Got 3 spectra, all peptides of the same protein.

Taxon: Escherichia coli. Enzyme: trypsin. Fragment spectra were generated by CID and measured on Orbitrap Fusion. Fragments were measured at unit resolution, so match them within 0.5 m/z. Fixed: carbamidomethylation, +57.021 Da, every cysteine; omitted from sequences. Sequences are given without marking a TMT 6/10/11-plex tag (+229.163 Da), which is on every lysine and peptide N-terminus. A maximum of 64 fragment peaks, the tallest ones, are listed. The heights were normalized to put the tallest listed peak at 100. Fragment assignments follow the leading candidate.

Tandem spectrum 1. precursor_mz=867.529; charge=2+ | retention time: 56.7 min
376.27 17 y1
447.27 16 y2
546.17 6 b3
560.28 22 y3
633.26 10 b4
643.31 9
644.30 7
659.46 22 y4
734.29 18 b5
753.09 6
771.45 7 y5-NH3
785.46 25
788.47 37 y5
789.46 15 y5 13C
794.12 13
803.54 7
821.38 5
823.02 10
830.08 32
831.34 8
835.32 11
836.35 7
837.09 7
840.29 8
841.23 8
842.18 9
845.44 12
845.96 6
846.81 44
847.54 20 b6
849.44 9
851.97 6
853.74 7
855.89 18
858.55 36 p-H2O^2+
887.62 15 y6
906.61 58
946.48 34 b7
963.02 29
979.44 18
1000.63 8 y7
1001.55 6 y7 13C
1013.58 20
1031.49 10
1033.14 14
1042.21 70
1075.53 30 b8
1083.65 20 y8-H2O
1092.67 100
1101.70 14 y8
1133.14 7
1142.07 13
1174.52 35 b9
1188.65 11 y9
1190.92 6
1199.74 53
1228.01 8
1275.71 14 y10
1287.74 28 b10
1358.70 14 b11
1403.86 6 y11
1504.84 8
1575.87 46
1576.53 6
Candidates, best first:
* TQSSTLVEVLAK | near certain

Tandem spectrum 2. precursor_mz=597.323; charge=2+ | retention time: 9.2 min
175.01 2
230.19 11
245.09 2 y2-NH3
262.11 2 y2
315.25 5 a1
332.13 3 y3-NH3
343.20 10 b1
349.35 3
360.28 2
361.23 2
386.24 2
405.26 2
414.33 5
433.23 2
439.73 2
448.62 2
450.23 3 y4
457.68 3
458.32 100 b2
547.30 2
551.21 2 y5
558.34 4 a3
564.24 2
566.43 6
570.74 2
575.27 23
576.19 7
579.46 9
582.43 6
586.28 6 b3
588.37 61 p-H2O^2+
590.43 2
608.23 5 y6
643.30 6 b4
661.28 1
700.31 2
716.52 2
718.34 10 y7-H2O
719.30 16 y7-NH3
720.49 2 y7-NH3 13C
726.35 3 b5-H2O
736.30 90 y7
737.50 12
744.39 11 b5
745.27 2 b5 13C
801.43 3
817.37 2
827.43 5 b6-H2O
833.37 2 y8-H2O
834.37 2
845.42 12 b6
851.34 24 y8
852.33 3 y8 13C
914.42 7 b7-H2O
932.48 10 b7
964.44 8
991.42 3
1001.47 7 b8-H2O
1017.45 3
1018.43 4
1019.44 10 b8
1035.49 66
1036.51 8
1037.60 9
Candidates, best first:
* LDQGTTSSR | near certain

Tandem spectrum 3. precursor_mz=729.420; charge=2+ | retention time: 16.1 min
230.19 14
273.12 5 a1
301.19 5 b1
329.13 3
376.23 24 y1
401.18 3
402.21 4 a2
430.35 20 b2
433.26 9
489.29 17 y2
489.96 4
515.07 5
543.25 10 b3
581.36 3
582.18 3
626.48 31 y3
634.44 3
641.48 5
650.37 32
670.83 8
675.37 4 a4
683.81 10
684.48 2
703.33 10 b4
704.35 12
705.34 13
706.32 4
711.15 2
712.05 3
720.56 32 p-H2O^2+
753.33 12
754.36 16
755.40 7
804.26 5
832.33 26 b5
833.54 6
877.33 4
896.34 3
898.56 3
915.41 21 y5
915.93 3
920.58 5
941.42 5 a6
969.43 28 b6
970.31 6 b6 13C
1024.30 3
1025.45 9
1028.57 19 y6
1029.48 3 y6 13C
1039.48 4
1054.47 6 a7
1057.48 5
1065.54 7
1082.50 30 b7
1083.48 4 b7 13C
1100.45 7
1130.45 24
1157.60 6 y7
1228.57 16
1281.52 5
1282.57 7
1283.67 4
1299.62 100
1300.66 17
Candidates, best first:
* AEICEHLK | near certain

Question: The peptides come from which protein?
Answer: Glycerol kinase (glpK, P0A6F4).

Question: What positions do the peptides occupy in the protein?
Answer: LDQGTTSSR (10-18), TQSSTLVEVLAK (56-67), AEICEHLK (110-117).

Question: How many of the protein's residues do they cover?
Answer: The sequence coverage is 29 of 502 residues, equal to 6%.